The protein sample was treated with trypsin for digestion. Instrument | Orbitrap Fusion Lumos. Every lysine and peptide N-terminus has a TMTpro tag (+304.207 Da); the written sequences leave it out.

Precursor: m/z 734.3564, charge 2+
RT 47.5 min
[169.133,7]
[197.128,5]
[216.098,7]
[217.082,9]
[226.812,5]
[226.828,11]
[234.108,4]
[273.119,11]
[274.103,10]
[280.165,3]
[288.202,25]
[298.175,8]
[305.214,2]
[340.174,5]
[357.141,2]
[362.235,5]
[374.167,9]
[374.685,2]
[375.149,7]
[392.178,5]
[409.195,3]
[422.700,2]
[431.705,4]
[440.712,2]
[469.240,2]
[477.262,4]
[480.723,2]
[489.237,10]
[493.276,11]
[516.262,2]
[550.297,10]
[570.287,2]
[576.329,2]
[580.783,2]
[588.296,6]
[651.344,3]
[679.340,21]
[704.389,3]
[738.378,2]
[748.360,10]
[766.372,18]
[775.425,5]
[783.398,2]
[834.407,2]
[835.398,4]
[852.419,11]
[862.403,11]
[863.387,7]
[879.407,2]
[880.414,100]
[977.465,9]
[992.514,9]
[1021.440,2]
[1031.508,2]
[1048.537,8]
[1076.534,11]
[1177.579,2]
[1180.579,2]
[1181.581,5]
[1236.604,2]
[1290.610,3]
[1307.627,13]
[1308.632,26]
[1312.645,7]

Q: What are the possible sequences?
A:
1. GMGESNPVTGNT | 99%

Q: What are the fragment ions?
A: 234.108: y2; 392.178: y4; 588.296: y6; 362.235: b1; 493.276: b2; 550.297: b3; 679.340: b4; 766.372: b5; 880.414: b6; 977.465: b7; 1076.534: b8; 1177.579: b9; 216.098: y2-18; 217.082: y2-17; 273.119: y3-18; 274.103: y3-17; 374.167: y4-18; 375.149: y4-17; 570.287: y6-18; 748.360: b5-18; 862.403: b6-18; 863.387: b6-17; 651.344: a4; 738.378: a5; 852.419: a6; 1048.537: a8; 169.133: int(PV-28); 197.128: int(PV); 280.165: int(PVT-18); 298.175: int(PVT); 469.240: int(PVTGN); 305.214: tag ion

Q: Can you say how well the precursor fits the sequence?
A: Expected m/z 734.3571; deviation -0.9 ppm.

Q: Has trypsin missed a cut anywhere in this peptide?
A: There are none.

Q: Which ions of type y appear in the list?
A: y2, y4 and y6.

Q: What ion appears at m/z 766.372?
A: m/z 766.372 = b5; the first 5 residues (GMGES), charge 1+.